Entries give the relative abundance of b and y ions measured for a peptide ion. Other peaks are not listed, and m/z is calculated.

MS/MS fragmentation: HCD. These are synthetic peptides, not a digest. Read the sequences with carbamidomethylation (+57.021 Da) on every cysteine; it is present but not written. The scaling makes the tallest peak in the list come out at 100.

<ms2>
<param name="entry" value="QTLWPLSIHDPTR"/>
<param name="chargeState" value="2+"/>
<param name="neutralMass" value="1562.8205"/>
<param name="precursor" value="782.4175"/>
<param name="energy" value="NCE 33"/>
<Mz>175.119 230.114 276.167 343.198 373.219 413.214 488.246 518.283 529.277 611.322 625.305 718.388 738.389 825.421 938.505 1035.558 1191.616 1221.637 1334.722</Mz>
<intensity>9 24 1 16 48 2 5 18 5 6 6 3 5 11 6 100 2 18 7</intensity>
<assignment>"y1" "b2" "y2" "b3" "y3" "y7(2+)" "y4" "y9(2+)" "b4" "y10(2+)" "y5" "y12(2+)" "y6" "y7" "y8" "y9" "b10" "y10" "y11"</assignment>
</ms2>

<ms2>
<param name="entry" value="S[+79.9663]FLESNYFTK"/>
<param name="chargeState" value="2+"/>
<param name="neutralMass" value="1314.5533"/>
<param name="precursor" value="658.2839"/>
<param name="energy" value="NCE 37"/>
<Mz>147.113 248.160 315.074 395.229 428.158 558.292 672.335 759.367 888.410 1001.494</Mz>
<intensity>60 61 16 64 18 27 15 91 100 41</intensity>
<assignment>"y1" "y2" "b2" "y3" "b3" "y4" "y5" "y6" "y7" "y8"</assignment>
</ms2>

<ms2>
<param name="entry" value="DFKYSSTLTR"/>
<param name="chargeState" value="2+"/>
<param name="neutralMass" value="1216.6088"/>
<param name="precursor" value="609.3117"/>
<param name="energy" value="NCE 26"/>
<Mz>175.119 263.103 276.167 389.251 391.198 478.264 490.298 551.798 554.261 577.330 641.293 664.362 827.426 955.521</Mz>
<intensity>4 3 8 7 9 61 3 58 17 9 4 56 100 12</intensity>
<assignment>"y1" "b2" "y2" "y3" "b3" "y8(2+)" "y4" "y9(2+)" "b4" "y5" "b5" "y6" "y7" "y8"</assignment>
</ms2>

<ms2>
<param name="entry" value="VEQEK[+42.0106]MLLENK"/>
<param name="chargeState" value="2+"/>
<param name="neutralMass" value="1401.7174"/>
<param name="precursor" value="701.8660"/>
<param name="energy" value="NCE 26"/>
<Mz>147.113 229.118 261.156 357.177 390.198 459.260 486.219 503.282 523.781 587.810 616.366 652.332 656.325 747.407 787.365 900.450 917.512 1013.534 1046.555 1142.576 1174.614 1256.619 1303.656</Mz>
<intensity>17 70 68 36 69 5 15 96 5 99 70 21 24 100 24 32 74 18 92 10 95 1 11</intensity>
<assignment>"y1" "b2" "y2" "b3" "y3" "y7(2+)" "b4" "y4" "y8(2+)" "y9(2+)" "y5" "y10(2+)" "b5" "y6" "b6" "b7" "y7" "b8" "y8" "b9" "y9" "b10" "y10"</assignment>
</ms2>

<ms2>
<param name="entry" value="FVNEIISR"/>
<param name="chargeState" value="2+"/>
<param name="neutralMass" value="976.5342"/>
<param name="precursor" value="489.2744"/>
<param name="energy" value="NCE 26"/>
<Mz>175.119 247.144 262.151 361.187 366.206 375.235 415.740 488.319 490.230 603.314 617.362 716.398 731.405 830.473</Mz>
<intensity>2 22 6 5 3 14 1 17 3 4 14 18 100 9</intensity>
<assignment>"y1" "b2" "y2" "b3" "y6(2+)" "y3" "y7(2+)" "y4" "b4" "b5" "y5" "b6" "y6" "y7"</assignment>
</ms2>

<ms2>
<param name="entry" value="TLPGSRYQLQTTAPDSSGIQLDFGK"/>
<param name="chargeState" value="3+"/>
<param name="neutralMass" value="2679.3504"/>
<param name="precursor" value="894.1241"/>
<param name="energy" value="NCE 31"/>
<Mz>147.113 204.134 215.139 351.203 410.732 452.238 466.230 579.314 632.314 667.833 707.372 709.375 775.410 820.456 877.478 903.468 964.510 1016.552 1051.542 1144.611 1166.569 1233.617 1263.622 1334.659 1346.706 1417.743 1435.706 1536.754</Mz>
<intensity>6 15 28 27 3 5 35 25 35 4 20 4 3 5 19 9 13 11 31 10 13 27 100 11 7 20 6 4</intensity>
<assignment>"y1" "y2" "b2" "y3" "y7(2+)" "b8(2+)" "y4" "y5" "y12(2+)" "y13(2+)" "y6" "b13(2+)" "b7" "y7" "y8" "b8" "y9" "b9" "y10" "b10" "y11" "y23(2+)" "y12" "y13" "b12" "b13" "y14" "y15"</assignment>
</ms2>

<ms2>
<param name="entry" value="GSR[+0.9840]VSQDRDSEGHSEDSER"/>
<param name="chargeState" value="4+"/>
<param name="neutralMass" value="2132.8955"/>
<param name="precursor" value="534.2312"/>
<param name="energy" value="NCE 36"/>
<Mz>145.061 175.119 302.146 391.194 430.181 458.691 468.531 506.221 549.559 566.729 578.570 611.593 624.242 635.263 702.293 722.295 759.806 823.836 859.354 867.352 916.375 916.886</Mz>
<intensity>18 21 6 30 24 23 5 25 5 9 92 88 3 35 8 100 6 9 7 37 5 5</intensity>
<assignment>"b2" "y1" "b3" "y3" "y7(2+)" "y8(2+)" "y12(3+)" "y4" "y14(3+)" "y10(2+)" "y15(3+)" "y16(3+)" "y11(2+)" "y5" "y12(2+)" "y6" "y13(2+)" "y14(2+)" "y7" "y15(2+)" "y8" "y16(2+)"</assignment>
</ms2>